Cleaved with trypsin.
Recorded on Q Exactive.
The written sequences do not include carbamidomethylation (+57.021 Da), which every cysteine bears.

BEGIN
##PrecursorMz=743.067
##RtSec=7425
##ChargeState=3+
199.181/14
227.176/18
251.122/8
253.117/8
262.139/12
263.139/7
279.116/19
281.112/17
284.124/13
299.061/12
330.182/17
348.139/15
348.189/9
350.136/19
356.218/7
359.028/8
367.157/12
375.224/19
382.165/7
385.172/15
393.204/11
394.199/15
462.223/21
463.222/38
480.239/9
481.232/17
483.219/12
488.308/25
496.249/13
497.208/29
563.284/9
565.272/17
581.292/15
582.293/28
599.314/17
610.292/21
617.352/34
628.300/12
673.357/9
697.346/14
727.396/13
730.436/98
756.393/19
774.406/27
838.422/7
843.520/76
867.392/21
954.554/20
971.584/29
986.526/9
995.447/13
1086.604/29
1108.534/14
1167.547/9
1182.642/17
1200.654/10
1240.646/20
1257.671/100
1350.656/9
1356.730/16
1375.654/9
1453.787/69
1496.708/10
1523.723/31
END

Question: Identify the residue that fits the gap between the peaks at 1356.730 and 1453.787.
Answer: Difference 97.057, in line with proline (P) (residue mass 97.053).

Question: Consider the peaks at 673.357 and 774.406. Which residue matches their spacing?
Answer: A difference of 101.049 is observed; it matches threonine (T), residue mass 101.048.

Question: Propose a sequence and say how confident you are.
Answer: LLYPADTPVGNDQLLEILN[Deamidated]K (firm)

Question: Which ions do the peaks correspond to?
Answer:
199.181 → a2
227.176 → b2
262.139 → y2
284.124 → int PAD
356.218 → int LLE
375.224 → y3
385.172 → int PADT
483.219 → int PVGND
488.308 → y4
581.292 → int PADTPV
617.352 → y5
673.357 → b6
727.396 → y13++
730.436 → y6
756.393 → b7-H2O
774.406 → b7
843.520 → y7
954.554 → y8-NH3
971.584 → y8
1086.604 → y9
1182.642 → y10-H2O
1200.654 → y10
1240.646 → y11-NH3
1257.671 → y11
1356.730 → y12
1453.787 → y13

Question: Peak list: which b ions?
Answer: b2, b6 and b7.